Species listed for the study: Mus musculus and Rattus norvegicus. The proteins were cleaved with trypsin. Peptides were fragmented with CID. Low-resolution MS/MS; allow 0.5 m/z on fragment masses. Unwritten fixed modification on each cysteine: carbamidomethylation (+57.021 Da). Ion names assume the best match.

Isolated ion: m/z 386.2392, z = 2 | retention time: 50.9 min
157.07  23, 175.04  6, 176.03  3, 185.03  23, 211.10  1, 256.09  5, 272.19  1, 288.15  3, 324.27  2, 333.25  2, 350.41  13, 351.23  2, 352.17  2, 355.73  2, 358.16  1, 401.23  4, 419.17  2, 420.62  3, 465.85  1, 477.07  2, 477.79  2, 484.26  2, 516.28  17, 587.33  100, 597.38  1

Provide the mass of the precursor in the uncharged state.
770.464 Da, obtained as 2 × (m/z − 1.00728).

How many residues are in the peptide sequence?
The peptide has 7 residues.

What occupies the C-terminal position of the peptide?
Arginine (R).

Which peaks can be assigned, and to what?
157.07 [a2 or y1-H2O] | 175.04 [y1] | 185.03 [b2] | 256.09 [b3] | 288.15 [y2] | 401.23 [y3] | 484.26 [b5] | 516.28 [y4] | 587.33 [y5]

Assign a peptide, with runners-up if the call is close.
{"ALADILR": 0.95}

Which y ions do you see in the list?
y1, y2, y3, y4 and y5.

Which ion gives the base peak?
m/z 587.33, ion y5, the last 5 residues (ADILR), charge 1+.

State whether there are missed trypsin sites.
The peptide contains none.

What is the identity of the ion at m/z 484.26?
You are looking at b5 at m/z 484.26, which corresponds to the first 5 residues (ALADI), charge 1+.